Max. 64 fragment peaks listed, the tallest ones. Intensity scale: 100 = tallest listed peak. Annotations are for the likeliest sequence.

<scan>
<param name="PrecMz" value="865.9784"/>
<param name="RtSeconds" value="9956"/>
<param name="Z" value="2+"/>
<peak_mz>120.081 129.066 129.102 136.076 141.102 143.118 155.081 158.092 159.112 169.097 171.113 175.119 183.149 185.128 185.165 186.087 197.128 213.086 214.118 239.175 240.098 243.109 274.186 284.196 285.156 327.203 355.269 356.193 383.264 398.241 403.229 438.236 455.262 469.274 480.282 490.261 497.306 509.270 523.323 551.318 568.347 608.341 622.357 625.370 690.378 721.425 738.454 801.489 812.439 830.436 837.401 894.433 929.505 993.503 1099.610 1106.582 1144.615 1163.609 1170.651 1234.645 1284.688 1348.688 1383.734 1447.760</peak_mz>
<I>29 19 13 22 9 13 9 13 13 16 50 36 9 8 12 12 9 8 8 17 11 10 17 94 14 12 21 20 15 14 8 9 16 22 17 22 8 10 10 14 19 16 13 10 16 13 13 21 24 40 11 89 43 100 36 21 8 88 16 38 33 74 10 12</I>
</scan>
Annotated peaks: 175.12: y1; 274.19: y2; 403.23: y3; 490.26: y4; 690.38: y6; 894.43: y8; 993.50: y9; 1106.58: y10; 1163.61: y11; 1234.65: y12; 1348.69: y13; 1447.76: y14; 171.11: b2; 284.20: b3; 383.26: b4; 497.31: b5; 568.35: b6; 625.37: b7; 738.45: b8; 158.09: y1-NH3; 830.44: y8-CH4SO; 929.51: y9-CH4SO; 1099.61: y11-CH4SO; 1170.65: y12-CH4SO; 1284.69: y13-CH4SO; 480.28: b5-NH3; 551.32: b6-NH3; 608.34: b7-NH3; 721.43: b8-NH3; 143.12: a2; 355.27: a4; 129.07: int AG; 185.13: int AL; 186.09: int NA; 214.12: int VN; 243.11: int NAG; 285.16: int VNA; 327.20: int LVN; 356.19: int NAGI; 398.24: int ALVN
Call: VALVNAGIVGM[Oxidation]TVSEVR (secure)
Modifications: oxidation on M11
Theoretical neutral mass: 1729.9397 Da
Error: +1.5 ppm
Intensity explained: 77%
Cleavages seen: 13 of 16
Neutral mass: 1729.942 Da
Residues the ladder does not order: V1-A2, G10-M11, T12-V13

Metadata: Enzyme used for proteolysis: trypsin. Instrument: Q Exactive; fragmentation: HCD.